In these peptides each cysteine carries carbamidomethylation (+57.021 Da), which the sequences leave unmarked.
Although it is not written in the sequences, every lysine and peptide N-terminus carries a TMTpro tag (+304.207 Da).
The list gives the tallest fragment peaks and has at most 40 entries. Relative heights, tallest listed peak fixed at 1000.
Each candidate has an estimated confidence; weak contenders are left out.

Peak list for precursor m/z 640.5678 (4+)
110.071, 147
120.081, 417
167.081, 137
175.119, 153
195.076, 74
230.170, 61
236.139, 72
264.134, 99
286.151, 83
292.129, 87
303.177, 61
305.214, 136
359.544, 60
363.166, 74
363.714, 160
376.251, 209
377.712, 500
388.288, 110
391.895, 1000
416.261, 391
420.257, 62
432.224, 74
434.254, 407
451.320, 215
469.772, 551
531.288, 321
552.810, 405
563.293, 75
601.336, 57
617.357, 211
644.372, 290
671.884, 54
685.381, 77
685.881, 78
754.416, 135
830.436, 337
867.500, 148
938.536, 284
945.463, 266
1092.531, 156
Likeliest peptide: APSGHLAPS(+79.97)PPAFDGELDLQR
Estimated probability: 0.99
Elemental formula: C104[13C]7H173N28[15N]2O37P
Precursor error: -2.7 ppm
Explained intensity: 72%
Bond coverage: 13 of 20
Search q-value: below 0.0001
Protein: Zinc finger protein 219 (ZNF219, Q9P2Y4)
Residues: 8-28
Species: Homo sapiens
Observed mass: 2558.242 Da
Order not shown by the fragments: P2-G4, P8-A12, G15-E16
Explained peaks: {"110.071": "imm(H)", "120.081": "imm(F)", "175.119": "y(1)", "286.151": "y(2)-NH3", "303.177": "y(2)", "305.214": "intact tag", "376.251": "b(1)", "377.712": "b(5)²⁺", "416.261": "y(3)", "434.254": "b(6)²⁺", "469.772": "b(7)²⁺", "531.288": "y(4)", "552.810": "b(9)-H3PO4²⁺", "563.293": "PSGHLA internal", "601.336": "b(10)-H3PO4²⁺", "617.357": "b(4)", "644.372": "y(5)", "685.381": "b(12)-H3PO4²⁺", "685.881": "b(12)-H3PO4²⁺ iso1", "754.416": "b(5)", "830.436": "y(7)", "867.500": "b(6)", "938.536": "b(7)", "945.463": "y(8)", "1092.531": "y(9)"}

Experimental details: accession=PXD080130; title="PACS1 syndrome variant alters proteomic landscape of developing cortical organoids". Source organism: Homo sapiens. Organoids were sonicated and digested with trypsin on S-Traps, then labelled in five TMTpro 16-plexes with a pooled reference channel. Peptides were split for high-pH reverse-phase fractionation (8 fractions) and Fe-NTA phosphopeptide enrichment (5 fractions), then analysed on an Orbitrap Fusion Lumos. The sample: material: cortical organoids. Cleavage enzyme: trypsin. Mass spectrometer: Orbitrap Fusion Lumos. Fragmentation method: HCD.